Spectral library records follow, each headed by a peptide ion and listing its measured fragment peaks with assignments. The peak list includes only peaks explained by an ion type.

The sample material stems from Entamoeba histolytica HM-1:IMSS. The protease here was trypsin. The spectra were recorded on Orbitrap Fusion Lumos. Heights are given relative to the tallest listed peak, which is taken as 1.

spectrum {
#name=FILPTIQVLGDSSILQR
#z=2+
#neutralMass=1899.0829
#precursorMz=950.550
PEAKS
875.457 1.000 = y8+
988.541 0.935 = y9+
1526.852 0.897 = y14+
261.160 0.852 = b2+
1215.668 0.818 = y11+
233.165 0.771 = a2+
1087.609 0.604 = y10+
703.410 0.471 = y6+
440.250 0.349 = int. PTIQ
763.930 0.312 = y14++
294.181 0.262 = int. LPT-H2O
199.108 0.250 = int. PT
539.320 0.238 = int. PTIQV
1198.643 0.226 = y11-NH3+
1328.752 0.214 = y12+
181.097 0.199 = int. PT-H2O
312.191 0.182 = int. LPT
1429.800 0.181 = y13+
818.435 0.173 = y7+
175.119 0.140 = y1+
416.262 0.119 = y3+
242.150 0.115 = int. IQ
374.244 0.105 = b3+
820.468 0.104 = y15++
554.334 0.100 = b5-H2O+
1639.937 0.091 = y15+
171.113 0.090 = int. LG
303.178 0.082 = y2+
652.403 0.079 = int. PTIQVL
341.219 0.072 = int. IQV
572.345 0.071 = b5+
616.379 0.069 = y5+
1509.820 0.069 = y14-NH3+
1508.845 0.054 = y14-H2O+
1197.654 0.053 = y11-H2O+
215.139 0.053 = int. TI
228.134 0.050 = int. QV
197.128 0.049 = int. TI-H2O
667.417 0.048 = b6-H2O+
343.198 0.045 = int. TIQ
200.140 0.038 = int. QV-CO
754.922 0.036 = y14-H2O++
}
ID confidence: near certain, 99%

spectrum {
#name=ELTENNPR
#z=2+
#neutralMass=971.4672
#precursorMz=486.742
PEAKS
730.345 1.000 = y6+
215.139 0.715 = a2+
500.258 0.559 = y4+
629.298 0.362 = y5+
272.172 0.354 = y2+
175.119 0.288 = y1+
612.274 0.207 = y5-NH3+
102.055 0.147 = a1+
255.145 0.144 = y2-NH3+
231.098 0.122 = int. TE
243.135 0.111 = b2+
611.291 0.106 = y5-H2O+
386.215 0.097 = y3+
203.103 0.088 = int. TE-CO
326.146 0.071 = int. NNP
365.676 0.068 = y6++
}
ID confidence: near certain, 99%

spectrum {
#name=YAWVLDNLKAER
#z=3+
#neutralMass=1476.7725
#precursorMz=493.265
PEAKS
159.092 1.000 = immonium W
207.113 0.965 = a2+
958.531 0.937 = y8+
479.770 0.684 = y8++
845.447 0.677 = y7+
258.160 0.579 = int. WV-CO
529.303 0.559 = y9++
258.124 0.390 = int. AW
730.420 0.330 = y6+
1057.600 0.284 = y9+
503.294 0.277 = y4+
235.108 0.263 = b2+
423.227 0.256 = y7++
175.119 0.219 = y1+
375.199 0.208 = y3+
286.155 0.204 = int. WV
185.165 0.191 = int. VL-CO
622.343 0.135 = y10++
828.421 0.126 = y7-NH3+
230.129 0.120 = int. AW-CO
365.714 0.108 = y6++
616.376 0.095 = y5+
613.831 0.093 = y10-NH3++
941.503 0.087 = y8-NH3+
343.160 0.079 = int. LDN
357.193 0.069 = int. AWV
713.394 0.067 = y6-NH3+
657.860 0.058 = y11++
213.160 0.057 = int. VL
304.162 0.053 = y2+
201.124 0.050 = int. LD-CO
421.188 0.048 = b3+
200.140 0.040 = int. KA
230.077 0.040 = int. DN
520.794 0.036 = y9-NH3++
229.119 0.035 = int. LD
328.186 0.031 = int. VLD
}
ID confidence: near certain, 99%

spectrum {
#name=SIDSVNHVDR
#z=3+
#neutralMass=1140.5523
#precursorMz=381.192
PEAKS
173.128 1.000 = a2+
640.315 0.310 = y5+
175.119 0.234 = y1+
526.273 0.176 = y4+
471.225 0.173 = y8++
389.214 0.116 = y3+
320.661 0.100 = y5++
201.124 0.096 = b2+
263.640 0.091 = y4++
413.711 0.090 = y7++
175.071 0.085 = int. DS-CO
739.387 0.085 = y6+
159.113 0.077 = int. SV-CO
290.146 0.074 = y2+
203.066 0.074 = int. DS
623.289 0.072 = y5-NH3+
462.714 0.065 = y8-NH3++
183.113 0.063 = b2-H2O+
312.149 0.059 = y5-NH3++
462.222 0.053 = y8-H2O++
370.197 0.047 = y6++
405.199 0.046 = y7-NH3++
361.683 0.036 = y6-NH3++
158.092 0.033 = y1-NH3+
187.108 0.025 = int. SV
252.110 0.022 = int. NH
}
ID confidence: near certain, 99%